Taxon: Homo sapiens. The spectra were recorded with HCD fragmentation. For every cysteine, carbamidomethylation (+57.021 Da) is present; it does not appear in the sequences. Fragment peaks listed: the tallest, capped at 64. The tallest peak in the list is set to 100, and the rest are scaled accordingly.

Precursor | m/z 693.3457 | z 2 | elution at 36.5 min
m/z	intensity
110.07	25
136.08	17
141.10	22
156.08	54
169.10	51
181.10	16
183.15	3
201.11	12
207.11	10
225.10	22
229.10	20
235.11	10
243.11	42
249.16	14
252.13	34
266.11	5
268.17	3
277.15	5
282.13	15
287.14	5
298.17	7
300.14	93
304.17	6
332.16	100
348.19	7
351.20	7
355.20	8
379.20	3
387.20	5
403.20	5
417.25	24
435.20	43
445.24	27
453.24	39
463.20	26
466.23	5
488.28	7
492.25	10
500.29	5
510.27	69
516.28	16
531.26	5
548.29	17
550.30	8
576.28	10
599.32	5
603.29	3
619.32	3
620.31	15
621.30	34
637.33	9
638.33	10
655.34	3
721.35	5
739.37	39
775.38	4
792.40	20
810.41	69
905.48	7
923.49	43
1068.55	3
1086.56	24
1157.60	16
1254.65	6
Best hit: MPAYIATQGPLSH (confident, 99%)
Mods: none
Intensity explained: 86%
Bond coverage: 11 of 12
From protein: Receptor-type tyrosine-protein phosphatase-like N (PTPRN, Q16849)
Order not fixed by the main ion series: P10-L11
What each peak is:
110.07	25	imm. H
136.08	17	imm. Y
141.10	22	PA-CO internal
156.08	54	y1
169.10	51	PA internal
181.10	16	none
183.15	3	none
201.11	12	a2
207.11	10	AY-CO internal
225.10	22	y2-H2O
229.10	20	b2
235.11	10	AY internal
243.11	42	y2
249.16	14	YI-CO internal
252.13	34	none
266.11	5	none
268.17	3	GPL internal
277.15	5	YI internal
282.13	15	b3-H2O
287.14	5	none
298.17	7	PLS internal
300.14	93	b3
304.17	6	none
332.16	100	PAY internal
348.19	7	AYI internal
351.20	7	none
355.20	8	GPLS internal
379.20	3	none
387.20	5	none
403.20	5	none
417.25	24	none
435.20	43	a4
445.24	27	PAYI internal
453.24	39	y4
463.20	26	b4
466.23	5	none
488.28	7	none
492.25	10	y5-H2O
500.29	5	none
510.27	69	y5
516.28	16	PAYIA internal
531.26	5	none
548.29	17	a5
550.30	8	none
576.28	10	b5
599.32	5	none
603.29	3	none
619.32	3	none
620.31	15	y6-H2O
621.30	34	y6-NH3
637.33	9	none
638.33	10	y6
655.34	3	none
721.35	5	none
739.37	39	y7
775.38	4	none
792.40	20	y8-H2O
810.41	69	y8
905.48	7	y9-H2O
923.49	43	y9
1068.55	3	y10-H2O
1086.56	24	y10
1157.60	16	y11
1254.65	6	y12